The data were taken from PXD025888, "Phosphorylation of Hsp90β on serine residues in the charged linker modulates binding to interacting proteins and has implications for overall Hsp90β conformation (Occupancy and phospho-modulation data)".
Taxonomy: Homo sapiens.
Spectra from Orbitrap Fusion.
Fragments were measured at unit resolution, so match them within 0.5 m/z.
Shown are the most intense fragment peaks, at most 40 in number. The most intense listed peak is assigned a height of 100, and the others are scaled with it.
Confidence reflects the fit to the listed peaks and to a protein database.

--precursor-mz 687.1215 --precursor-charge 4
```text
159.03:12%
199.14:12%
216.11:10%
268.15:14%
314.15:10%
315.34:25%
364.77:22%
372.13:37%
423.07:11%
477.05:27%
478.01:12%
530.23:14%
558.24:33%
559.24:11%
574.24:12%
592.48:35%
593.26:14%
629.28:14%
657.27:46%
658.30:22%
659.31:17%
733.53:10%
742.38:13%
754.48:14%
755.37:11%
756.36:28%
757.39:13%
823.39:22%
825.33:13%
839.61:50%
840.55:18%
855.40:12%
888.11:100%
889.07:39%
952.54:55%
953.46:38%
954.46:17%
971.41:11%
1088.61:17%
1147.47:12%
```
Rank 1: YAHWVVSQPPDTYLK[+8.0142]PLMTELLK[+8.0142]
Confidence in the match: very high
Chemical formula: C117[13C]12H197N25[15N]4O34S; Calculated mass: 2744.4582 Da; Mass error: -0.5 ppm; Matched intensity: 67%; Bond coverage: 12 of 22
Fragment matches: 888.11 (y15 2+), 952.54 (y8), 839.61 (y14 2+), 657.27 (b5), 953.46 (y8 isotope), 372.13 (b3), 592.48 (y15 3+), 558.24 (b4), 756.36 (b6), 658.30 (b5 isotope), 1088.61 (y9), 629.28 (a5 or y16-H2O 3+), 530.23 (a4), 268.15 (y2), 757.39 (b6 isotope), 742.38 (y6), 825.33 (b7-H2O), 855.40 (y7), 1147.47 (b10-H2O), 159.03 (imm W), 559.24 (b4 isotope), 971.41 (b8), 733.53 (y12 2+)